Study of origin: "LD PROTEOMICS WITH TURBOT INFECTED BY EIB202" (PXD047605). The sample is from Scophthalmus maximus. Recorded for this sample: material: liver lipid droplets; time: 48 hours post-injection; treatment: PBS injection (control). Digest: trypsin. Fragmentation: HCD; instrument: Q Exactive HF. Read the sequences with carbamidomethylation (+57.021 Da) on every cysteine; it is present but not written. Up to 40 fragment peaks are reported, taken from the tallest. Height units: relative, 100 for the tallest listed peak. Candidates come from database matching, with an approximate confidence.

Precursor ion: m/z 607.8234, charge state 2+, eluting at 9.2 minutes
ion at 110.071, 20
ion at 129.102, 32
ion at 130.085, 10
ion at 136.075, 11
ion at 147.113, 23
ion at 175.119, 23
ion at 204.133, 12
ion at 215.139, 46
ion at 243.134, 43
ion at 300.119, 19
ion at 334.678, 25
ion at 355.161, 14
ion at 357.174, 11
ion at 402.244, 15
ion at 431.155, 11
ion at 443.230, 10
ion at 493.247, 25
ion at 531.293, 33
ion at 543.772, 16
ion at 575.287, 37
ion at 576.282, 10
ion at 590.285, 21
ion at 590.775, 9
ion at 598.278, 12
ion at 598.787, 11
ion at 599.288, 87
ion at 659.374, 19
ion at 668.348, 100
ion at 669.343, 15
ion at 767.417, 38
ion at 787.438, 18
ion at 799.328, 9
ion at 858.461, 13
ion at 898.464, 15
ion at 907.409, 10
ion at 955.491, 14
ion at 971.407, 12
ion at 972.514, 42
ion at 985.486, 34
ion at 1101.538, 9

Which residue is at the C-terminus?
K (lysine).

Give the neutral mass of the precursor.
The calculation (m/z − 1.00728) × 2 returns 1213.632 Da.

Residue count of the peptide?
11 residues in total.

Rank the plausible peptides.
LENAQQAALEK, secure

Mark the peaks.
[(215.14, "a(2)"), (243.13, "b(2)"), (972.51, "y(9)"), (129.10, "y(1)-H2O"), (147.11, "y(1)"), (659.37, "y(6)"), (787.44, "y(7)"), (955.49, "y(9)-NH3"), (858.46, "y(8)"), (357.17, "b(3)"), (130.09, "y(1)-NH3"), (1101.54, "y(10)")]
Apparently also in the isolation window: ETSMVHELNR (2+, m/z 608.29): y(1) 175.12, y(3) 402.24, y(5) 668.35, y(6) 767.42, y(8) 985.49